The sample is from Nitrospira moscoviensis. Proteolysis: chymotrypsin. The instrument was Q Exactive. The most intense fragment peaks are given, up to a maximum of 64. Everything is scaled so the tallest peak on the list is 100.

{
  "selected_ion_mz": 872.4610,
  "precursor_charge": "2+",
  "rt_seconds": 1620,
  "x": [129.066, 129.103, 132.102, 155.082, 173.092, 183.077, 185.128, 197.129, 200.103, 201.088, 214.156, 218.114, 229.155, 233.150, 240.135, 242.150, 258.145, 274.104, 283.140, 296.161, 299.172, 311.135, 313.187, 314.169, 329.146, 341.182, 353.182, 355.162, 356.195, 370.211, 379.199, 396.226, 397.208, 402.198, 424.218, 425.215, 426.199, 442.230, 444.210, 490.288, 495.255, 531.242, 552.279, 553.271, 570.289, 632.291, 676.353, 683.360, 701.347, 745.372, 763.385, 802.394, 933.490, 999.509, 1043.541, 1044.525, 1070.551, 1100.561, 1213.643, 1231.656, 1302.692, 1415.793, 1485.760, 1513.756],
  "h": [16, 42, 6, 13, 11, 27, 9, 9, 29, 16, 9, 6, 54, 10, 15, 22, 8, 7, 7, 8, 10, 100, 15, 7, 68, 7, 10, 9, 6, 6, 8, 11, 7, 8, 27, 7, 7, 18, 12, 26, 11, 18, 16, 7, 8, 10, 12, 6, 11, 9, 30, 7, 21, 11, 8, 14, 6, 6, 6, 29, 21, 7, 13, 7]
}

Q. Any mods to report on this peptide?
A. No, there is none to report.

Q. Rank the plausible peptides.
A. EAQLAGLQGISGEKETL (prob. 99%)

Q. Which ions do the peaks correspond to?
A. 129.07 -> internal AG | 132.10 -> y1 | 173.09 -> a2 | 183.08 -> b2-H2O | 185.13 -> internal LA | 200.10 -> internal AQ | 201.09 -> b2 | 214.16 -> internal QL-CO | 233.15 -> y2 | 240.14 -> internal EK-H2O | 242.15 -> internal QL | 258.15 -> internal EK | 274.10 -> internal SGE | 299.17 -> internal GLQ | 311.14 -> b3-H2O | 313.19 -> internal AQL | 329.15 -> b3 | 356.20 -> internal GLQG | 370.21 -> internal QLAG | 402.20 -> internal SGEK | 424.22 -> b4-H2O | 442.23 -> b4 | 444.21 -> internal GEKE | 490.29 -> y4 | 495.26 -> b5-H2O | 552.28 -> b6-H2O | 570.29 -> b6 | 676.35 -> y6 | 745.37 -> y7-H2O | 763.39 -> y7 | 933.49 -> y9 | 1043.54 -> y10-H2O | 1044.53 -> y10-NH3 | 1213.64 -> y12-H2O | 1231.66 -> y12 | 1302.69 -> y13

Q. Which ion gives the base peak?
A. m/z 311.135 corresponds to b3-H2O, i.e. the first 3 residues (EAQ), charge 1+ after loss of water.

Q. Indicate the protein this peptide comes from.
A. Putative Outer membrane protein, OmpA/MotB family (NITMOv2_0198, A0A0K2G6R5), residues 214 to 230.

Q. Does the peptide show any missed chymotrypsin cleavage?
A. 2 altogether: after L4 and L7.

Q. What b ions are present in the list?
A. b2, b3, b4 and b6.